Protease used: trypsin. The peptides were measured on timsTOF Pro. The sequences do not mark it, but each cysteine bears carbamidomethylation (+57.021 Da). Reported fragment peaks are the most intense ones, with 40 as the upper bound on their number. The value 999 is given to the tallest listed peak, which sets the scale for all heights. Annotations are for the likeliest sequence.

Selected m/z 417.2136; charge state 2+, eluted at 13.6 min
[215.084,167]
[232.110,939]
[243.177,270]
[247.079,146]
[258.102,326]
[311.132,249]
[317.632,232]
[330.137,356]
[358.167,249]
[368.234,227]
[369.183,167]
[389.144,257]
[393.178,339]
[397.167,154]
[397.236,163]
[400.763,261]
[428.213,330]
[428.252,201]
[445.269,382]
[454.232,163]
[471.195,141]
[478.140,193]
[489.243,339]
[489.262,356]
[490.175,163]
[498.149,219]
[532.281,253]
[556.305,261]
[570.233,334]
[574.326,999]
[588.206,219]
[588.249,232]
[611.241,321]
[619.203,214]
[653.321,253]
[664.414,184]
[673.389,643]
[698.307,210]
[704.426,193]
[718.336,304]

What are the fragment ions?
445.269 [y4]; 574.326 [y5 +E]; 673.389 [y6 +V]; 389.144 [b3 +CVE]; 588.249 [b5 +QA]; 428.252 [y4-NH3]; 556.305 [y5-H2O]; 570.233 [b5-H2O]; 232.110 [a2]; 428.213 [internal VEQA]

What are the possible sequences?
CVEQAVK
P(correct): 95%

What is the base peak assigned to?
That's y5 at m/z 574.326, in other words the last 5 residues (EQAVK), charge 1+.

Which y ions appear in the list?
y4, y5 and y6.